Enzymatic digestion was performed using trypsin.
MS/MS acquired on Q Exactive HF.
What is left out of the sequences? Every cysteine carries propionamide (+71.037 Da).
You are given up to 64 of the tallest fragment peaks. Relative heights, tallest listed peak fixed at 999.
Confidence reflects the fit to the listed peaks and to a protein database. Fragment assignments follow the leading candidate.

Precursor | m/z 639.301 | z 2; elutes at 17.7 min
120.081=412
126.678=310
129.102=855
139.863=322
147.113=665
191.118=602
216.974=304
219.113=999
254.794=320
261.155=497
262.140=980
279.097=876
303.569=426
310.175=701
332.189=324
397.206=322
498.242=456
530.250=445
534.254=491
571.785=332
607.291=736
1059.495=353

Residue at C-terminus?
Lysine, i.e. K.

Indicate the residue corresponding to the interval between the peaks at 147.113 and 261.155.
Difference 114.042, in line with asparagine (N) (residue mass 114.043).

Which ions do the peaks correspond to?
147.113: y1 +K | 261.155: y2 +N | 332.189: y3 +A | 534.254: y5 +DS | 1059.495: y9 | 530.250: y9 2+ | 219.113: b2 +AF | 607.291: b5 +LM(+15.99)Q | 129.102: y1-H2O | 191.118: a2 | 120.081: imm. F

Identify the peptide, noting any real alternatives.
1. AFLM(+15.99)QHDSANK	99%

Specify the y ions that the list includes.
y1, y2, y3, y5 and y9.

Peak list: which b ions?
b2 and b5.